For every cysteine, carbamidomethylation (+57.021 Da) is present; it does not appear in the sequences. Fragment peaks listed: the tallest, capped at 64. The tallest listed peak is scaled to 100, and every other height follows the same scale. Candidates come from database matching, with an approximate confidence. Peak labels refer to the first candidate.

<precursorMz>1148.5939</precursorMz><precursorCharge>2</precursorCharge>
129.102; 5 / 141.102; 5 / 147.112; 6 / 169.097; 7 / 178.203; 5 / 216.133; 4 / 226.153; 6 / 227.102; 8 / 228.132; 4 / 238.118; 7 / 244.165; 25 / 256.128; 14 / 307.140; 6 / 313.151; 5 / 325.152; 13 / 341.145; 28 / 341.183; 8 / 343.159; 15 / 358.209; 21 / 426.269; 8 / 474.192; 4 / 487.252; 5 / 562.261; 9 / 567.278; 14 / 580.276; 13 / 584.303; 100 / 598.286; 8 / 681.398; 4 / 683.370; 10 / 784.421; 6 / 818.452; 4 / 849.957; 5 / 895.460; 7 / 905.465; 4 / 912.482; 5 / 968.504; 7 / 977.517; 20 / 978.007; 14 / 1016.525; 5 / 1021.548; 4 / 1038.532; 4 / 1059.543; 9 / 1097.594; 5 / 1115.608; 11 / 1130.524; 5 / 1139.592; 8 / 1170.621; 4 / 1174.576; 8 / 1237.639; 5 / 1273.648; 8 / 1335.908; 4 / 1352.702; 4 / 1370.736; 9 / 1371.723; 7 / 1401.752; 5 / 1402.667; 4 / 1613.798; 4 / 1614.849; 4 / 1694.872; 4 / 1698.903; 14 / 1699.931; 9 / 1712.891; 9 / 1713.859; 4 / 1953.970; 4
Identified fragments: [(147.11, "y1 +K"), (244.17, "y2 +P"), (358.21, "y3 +N"), (487.25, "y4 +E"), (584.30, "y5 +P"), (683.37, "y6 +V"), (784.42, "y7 +T"), (912.48, "y8 +Q"), (1059.54, "y9 +F"), (1174.58, "y10 +D"), (1273.65, "y11 +V"), (1401.75, "y12 +K"), (1698.90, "y15 +PLS"), (849.96, "y15 2+"), (977.52, "y18 2+ +PGT"), (169.10, "b2 +PA"), (256.13, "b3 +S"), (343.16, "b4 +S"), (598.29, "b7 +PGT"), (895.46, "b10 +PLS"), (1237.64, "b13 +KVD"), (1613.80, "b16 +FQT"), (1712.89, "b17 +V"), (905.47, "b18 2+ +P"), (129.10, "y1-H2O"), (226.15, "y2-H2O"), (341.18, "y3-NH3"), (567.28, "y5-NH3"), (968.50, "y18-H2O 2+"), (238.12, "b3-H2O"), (325.15, "b4-H2O"), (580.28, "b7-H2O"), (1694.87, "b17-H2O"), (141.10, "a2"), (228.13, "a3"), (1139.59, "prec-H2O 2+"), (216.13, "internal SK"), (227.10, "internal PE"), (341.15, "internal PEN"), (426.27, "internal PLSK")]
Suggested sequence: PASSPGTPLSKVDFQTVPENPK
Probability correct: 0.99
Molecular formula: C102H162N26O34 | Precursor error: -0.6 ppm | Explained intensity: 77% | Bond coverage: 16 of 21 | Precursor neutral mass: 2295.173 Da | Order not fixed by the main ion series: P1-A2, P5-T7, P8-S10

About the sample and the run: Conditions of this sample: run type: standard. Fragmentation was done with HCD. Origin: chemical peptide synthesis.